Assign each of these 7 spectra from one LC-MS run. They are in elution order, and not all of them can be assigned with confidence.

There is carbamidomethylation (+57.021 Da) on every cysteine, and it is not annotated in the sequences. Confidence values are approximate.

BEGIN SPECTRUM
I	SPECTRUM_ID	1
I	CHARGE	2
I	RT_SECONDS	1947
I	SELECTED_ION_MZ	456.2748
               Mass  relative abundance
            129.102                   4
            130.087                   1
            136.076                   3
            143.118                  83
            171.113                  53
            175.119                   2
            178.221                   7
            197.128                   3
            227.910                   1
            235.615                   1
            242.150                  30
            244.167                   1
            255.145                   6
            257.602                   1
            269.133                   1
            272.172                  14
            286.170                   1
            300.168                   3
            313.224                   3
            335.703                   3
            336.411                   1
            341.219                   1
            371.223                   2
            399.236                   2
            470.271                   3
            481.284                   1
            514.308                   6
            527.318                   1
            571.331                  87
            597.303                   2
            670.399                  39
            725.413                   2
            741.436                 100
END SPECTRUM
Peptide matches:
* AVAVGK(gg)PR (0.99)
Formula: C39H70N14O11
Measured neutral mass: 910.535 Da
Explained peaks:
  143.118 a2+
  171.113 b2+
  175.119 y1+
  242.150 b3+
  255.145 y2-NH3+
  272.172 y2+
  286.170 y4++
  300.168 int GK(gg)
  313.224 a4+
  335.703 y5++
  341.219 b4+
  371.223 y6++
  399.236 int VGK(gg)
  470.271 int AVGK(gg)
  514.308 y3+
  571.331 y4+
  670.399 y5+
  741.436 y6+

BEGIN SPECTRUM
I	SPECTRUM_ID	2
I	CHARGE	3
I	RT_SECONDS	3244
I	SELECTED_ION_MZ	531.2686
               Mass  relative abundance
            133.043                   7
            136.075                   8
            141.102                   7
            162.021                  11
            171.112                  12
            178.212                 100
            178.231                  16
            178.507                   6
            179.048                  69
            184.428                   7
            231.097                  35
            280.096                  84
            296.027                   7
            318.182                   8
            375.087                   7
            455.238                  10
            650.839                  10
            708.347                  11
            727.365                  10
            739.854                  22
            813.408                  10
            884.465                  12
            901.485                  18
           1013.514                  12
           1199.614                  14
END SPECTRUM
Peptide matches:
* LGFLHSGTAK(gg)SVTC (0.90)
Formula: C68H110N20O22S
Measured neutral mass: 1590.784 Da
Explained peaks:
  133.043 immonium C(cam)
  171.112 b2+
  179.048 y1+
  280.096 y2+
  318.182 b3+
  455.238 int GFLH
  739.854 y13++
  884.465 b9+

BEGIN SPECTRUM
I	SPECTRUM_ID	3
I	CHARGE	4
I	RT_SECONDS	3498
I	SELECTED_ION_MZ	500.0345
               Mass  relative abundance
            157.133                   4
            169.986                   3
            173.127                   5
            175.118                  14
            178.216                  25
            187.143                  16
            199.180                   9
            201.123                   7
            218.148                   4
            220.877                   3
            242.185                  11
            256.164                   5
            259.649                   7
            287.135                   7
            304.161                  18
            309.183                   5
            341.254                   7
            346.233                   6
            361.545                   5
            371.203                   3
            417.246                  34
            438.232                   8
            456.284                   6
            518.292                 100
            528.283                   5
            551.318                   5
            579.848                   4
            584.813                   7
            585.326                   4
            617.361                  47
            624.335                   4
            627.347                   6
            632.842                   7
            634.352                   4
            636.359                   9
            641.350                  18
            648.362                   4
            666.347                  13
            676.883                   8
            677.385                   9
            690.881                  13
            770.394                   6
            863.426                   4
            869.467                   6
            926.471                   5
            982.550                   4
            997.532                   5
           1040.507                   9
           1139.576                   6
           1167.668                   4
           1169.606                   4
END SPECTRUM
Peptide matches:
* IKVN(deam)GK(gg)AGNLGGGVVTIER (0.80)
* IKVNGK(gg)AGN(deam)LGGGVVTIER (0.10)
Measured neutral mass: 1996.109 Da
Explained peaks, assuming the first:
  173.127 int VT-CO
  175.118 y1+
  201.123 int VT
  242.185 b2+
  256.164 int GVV
  259.649 y4++
  287.135 y2-NH3+
  304.161 y2+
  309.183 y5++
  341.254 b3+
  371.203 int GK(gg)A
  417.246 y3+
  456.284 b4+
  518.292 y4+
  617.361 y5+
  632.842 b13-NH3++
  641.350 b13++
  690.881 b14++
  982.550 y10-H2O+
  997.532 b9+

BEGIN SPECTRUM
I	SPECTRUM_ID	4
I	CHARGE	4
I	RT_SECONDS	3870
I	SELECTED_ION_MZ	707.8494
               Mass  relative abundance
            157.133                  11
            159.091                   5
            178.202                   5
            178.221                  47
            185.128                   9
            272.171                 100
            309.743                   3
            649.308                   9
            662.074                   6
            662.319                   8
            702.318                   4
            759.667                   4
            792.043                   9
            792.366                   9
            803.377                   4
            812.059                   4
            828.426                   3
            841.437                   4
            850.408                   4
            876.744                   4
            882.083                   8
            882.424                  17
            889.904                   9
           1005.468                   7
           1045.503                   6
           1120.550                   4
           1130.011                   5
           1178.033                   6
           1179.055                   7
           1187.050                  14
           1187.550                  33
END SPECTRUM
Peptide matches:
* IAPN(deam)GRPFFIDHNTK(gg)TTTWEDPR (0.50)
* IAPNGRPFFIDHN(deam)TK(gg)TTTWEDPR (0.10)
Measured neutral mass: 2827.368 Da
Explained peaks, assuming the first:
  157.133 a2+
  159.091 immonium W
  185.128 b2+
  272.171 y2+
  702.318 y5+
  803.377 y6+
  882.083 y21+++
  882.424 y21+++ isotope
  1005.468 y8+
  1179.055 y18-H2O++

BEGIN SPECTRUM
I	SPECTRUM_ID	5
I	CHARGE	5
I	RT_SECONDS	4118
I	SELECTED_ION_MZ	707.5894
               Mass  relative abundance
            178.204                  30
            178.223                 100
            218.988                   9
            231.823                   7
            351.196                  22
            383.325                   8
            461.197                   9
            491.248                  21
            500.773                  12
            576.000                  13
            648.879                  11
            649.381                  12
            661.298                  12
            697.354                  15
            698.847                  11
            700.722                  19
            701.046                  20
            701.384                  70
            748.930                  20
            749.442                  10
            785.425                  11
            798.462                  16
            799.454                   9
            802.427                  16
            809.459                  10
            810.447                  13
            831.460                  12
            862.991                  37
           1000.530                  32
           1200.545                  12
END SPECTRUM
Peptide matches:
* IGPK(gg)KPLPDHVSIVEPK(gg)DEILPTTPISEQK (0.20)
* IGPKK(gg)PLPDHVSIVEPK(gg)DEILPTTPISEQK (0.15)
Measured neutral mass: 3532.911 Da
Explained peaks, assuming the first:
  351.196 y6++
  491.248 y4+
  500.773 y9++
  648.879 b11++
  649.381 b11++ isotope
  697.354 int PK(gg)DEI
  701.384 y6+
  748.930 b13++
  798.462 b14++
  802.427 y7+
  862.991 b15++
  1000.530 y9+

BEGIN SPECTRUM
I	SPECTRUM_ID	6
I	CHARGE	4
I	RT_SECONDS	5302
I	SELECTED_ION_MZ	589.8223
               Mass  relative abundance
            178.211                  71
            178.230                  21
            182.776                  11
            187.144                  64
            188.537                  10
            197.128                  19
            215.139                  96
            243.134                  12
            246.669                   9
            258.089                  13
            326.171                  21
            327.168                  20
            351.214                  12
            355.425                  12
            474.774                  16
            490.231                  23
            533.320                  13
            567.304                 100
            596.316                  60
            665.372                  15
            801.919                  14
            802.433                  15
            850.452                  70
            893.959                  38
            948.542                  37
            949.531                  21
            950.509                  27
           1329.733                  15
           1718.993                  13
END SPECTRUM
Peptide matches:
* EITLLSPCLHMLPHLHFGLK (0.90)
Formula: C109H174N28O26S2
Measured neutral mass: 2355.260 Da
Explained peaks:
  215.139 a2+
  243.134 b2+
  258.089 int PC
  326.171 b3-H2O+
  474.774 y8++
  567.304 y14+++
  596.316 y15+++
  665.372 y11++
  801.919 y13++
  850.452 y14++
  893.959 y15++
  948.542 y8+
  950.509 y16++
  1329.733 y11+

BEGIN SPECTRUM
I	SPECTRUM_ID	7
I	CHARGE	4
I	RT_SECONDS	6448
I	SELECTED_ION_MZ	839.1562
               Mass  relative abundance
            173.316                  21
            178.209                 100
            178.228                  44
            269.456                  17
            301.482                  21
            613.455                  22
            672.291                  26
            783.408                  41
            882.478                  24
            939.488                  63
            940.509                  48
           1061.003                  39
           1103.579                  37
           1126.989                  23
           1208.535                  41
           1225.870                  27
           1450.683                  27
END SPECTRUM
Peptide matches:
* ARDEAEMEYLK(gg)IAQDLEMYGVNYFAIR as its M+1 isotope (0.60)
Measured neutral mass: 3352.596 Da (M+1 peak)
Explained peaks:
  672.291 b6+
  783.408 y6+
  882.478 y7+
  939.488 y8+
  1208.535 b10+
  1450.683 b11+

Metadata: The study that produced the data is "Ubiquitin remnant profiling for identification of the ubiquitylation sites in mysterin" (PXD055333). In terms of species, the sample is from Homo sapiens. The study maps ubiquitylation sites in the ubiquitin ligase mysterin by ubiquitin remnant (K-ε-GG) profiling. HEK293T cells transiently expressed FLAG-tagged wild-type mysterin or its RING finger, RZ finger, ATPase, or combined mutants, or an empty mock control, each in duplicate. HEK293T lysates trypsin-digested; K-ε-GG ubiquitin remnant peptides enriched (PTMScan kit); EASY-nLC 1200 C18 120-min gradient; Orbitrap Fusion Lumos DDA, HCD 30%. Recorded for this sample: strain: HEK293T; material: cells; genotype: mysterin RING finger and RZ finger mutant (H4014N/H4509A) overexpression; extract: K-ε-GG ubiquitin remnant peptide enrichment. The digesting enzyme was trypsin. Mass spectrometer: Orbitrap Fusion Lumos. Fragmentation method: HCD.